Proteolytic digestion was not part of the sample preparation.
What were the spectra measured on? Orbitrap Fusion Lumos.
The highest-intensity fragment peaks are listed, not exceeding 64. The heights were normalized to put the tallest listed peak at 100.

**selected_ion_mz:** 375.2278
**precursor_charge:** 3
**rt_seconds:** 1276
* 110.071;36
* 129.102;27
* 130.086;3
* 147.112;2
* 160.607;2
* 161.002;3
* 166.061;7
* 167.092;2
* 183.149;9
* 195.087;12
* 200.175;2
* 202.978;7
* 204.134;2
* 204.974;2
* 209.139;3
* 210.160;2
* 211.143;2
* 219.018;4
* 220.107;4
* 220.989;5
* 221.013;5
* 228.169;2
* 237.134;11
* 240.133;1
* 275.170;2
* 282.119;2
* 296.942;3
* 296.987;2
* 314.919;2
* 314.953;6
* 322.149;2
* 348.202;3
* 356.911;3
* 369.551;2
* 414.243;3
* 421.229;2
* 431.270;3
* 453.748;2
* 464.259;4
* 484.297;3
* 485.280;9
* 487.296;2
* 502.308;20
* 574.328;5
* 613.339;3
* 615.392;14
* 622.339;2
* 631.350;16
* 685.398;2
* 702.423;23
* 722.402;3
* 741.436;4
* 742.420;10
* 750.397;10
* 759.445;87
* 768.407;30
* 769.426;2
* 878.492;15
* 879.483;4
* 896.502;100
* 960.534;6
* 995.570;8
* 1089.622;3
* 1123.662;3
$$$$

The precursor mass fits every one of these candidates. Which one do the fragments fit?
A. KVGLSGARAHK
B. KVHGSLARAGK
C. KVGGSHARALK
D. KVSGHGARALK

KVHGSLARAGK, option B. b and y ion matches: 4 for A, 11 for B, 4 for C and 5 for D.

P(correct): 0.99
Fragment assignments:
147.112: y1 +K
204.134: y2 +G
275.170: y3 +A
431.270: y4 +R
502.308: y5 +A
615.392: y6 +L
702.423: y7 +S
759.445: y8 +G
896.502: y9 +H
995.570: y10 +V
228.169: b2 +KV
129.102: y1-H2O
130.086: y1-NH3
414.243: y4-NH3
485.280: y5-NH3
685.398: y7-NH3
741.436: y8-H2O
742.420: y8-NH3
878.492: y9-H2O
879.483: y9-NH3
210.160: b2-H2O
211.143: b2-NH3
348.202: b3-NH3
960.534: b10-NH3
200.175: a2
369.551: precursor-NH3(3+)
1123.662: precursor
167.092: int(HG-CO)
195.087: int(HG)
209.139: int(VH-CO)
237.134: int(VH)
282.119: int(HGS)
110.071: immonium H